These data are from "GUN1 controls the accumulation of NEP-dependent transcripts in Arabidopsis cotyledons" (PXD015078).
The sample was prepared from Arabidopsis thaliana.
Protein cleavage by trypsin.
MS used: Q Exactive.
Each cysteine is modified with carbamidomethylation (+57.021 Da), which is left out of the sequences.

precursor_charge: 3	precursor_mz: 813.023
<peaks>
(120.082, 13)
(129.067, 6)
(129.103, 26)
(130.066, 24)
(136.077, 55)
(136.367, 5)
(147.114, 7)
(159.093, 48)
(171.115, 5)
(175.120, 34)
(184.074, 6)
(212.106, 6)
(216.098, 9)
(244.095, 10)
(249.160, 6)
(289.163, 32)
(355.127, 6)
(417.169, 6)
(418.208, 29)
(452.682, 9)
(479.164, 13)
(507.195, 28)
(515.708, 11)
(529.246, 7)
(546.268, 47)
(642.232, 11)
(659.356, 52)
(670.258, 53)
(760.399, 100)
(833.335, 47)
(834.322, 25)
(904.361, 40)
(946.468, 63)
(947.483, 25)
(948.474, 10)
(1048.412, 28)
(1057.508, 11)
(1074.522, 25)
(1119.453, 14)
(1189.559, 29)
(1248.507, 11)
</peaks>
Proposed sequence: M(ox)VYD(-h2o)YYASGAEDQWTLQENR
Posterior probability: 85%
PTMs: oxidation on M1 and dehydration on D4 | Elemental formula: C107H149N27O37S | Calculated mass: 2436.0328 Da | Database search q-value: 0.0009 | Measured neutral mass: 2436.047 Da | Residues whose order the peaks leave open: M1-D4, S8-G9, D12-Q13
Matched peaks: int(GA) at 129.067; Y immonium at 136.077; W immonium at 159.093; y1 at 175.120; int(ASG) at 216.098; int(DQ) at 244.095; y2 at 289.163; y3 at 418.208; b4 at 507.195; y4-NH3 at 529.246; y4 at 546.268; y5 at 659.356; b5 at 670.258; y6 at 760.399; b6 at 833.335; b7 at 904.361; y7 at 946.468; b9 at 1048.412; y8-NH3 at 1057.508; b10 at 1119.453; y9 at 1189.559; b11 at 1248.507